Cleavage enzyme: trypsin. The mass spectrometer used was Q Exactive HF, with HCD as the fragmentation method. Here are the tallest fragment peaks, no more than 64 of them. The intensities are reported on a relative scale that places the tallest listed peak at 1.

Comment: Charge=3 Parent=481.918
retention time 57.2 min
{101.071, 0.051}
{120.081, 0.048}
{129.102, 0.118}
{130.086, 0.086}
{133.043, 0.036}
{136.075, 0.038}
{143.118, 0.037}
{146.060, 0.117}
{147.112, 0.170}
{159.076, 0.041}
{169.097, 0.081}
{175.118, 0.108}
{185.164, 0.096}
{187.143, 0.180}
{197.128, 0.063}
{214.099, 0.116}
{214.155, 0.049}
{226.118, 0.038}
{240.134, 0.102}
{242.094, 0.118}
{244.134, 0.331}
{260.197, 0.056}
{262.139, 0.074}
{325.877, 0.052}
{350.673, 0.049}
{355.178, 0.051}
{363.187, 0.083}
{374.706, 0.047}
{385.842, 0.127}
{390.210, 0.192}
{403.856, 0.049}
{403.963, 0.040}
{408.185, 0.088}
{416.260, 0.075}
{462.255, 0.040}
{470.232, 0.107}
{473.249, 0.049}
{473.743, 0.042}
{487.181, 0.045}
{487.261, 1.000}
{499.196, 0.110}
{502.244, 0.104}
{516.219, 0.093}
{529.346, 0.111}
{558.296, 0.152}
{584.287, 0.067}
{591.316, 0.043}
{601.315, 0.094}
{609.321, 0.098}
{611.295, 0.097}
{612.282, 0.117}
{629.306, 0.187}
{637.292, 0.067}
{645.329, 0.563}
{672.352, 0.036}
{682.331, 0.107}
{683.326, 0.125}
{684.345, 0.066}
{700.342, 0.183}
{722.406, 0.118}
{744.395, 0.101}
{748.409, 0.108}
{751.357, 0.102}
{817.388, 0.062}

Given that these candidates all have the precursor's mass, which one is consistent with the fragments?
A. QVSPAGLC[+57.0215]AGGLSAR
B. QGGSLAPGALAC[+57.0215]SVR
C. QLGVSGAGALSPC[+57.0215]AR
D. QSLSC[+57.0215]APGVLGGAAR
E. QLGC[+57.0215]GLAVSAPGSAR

Candidate E. b and y ions with a match: 1 for A, 2 for B, 1 for C, 2 for D and 10 for E.

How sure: 0.99
Annotated peaks: 101.071 a1, 133.043 imm. C(cam), 159.076 int. SA, 169.097 int. AP, 175.118 y1, 214.155 a2, 226.118 int. APG, 244.134 y5(2+), 390.210 y4, 470.232 y5-NH3, 487.261 y5, 499.196 b5-NH3, 516.219 b5, 558.296 y6, 611.295 b6-H2O, 612.282 b6-NH3, 629.306 b6, 645.329 y7, 682.331 b7-H2O, 700.342 b7, 744.395 y8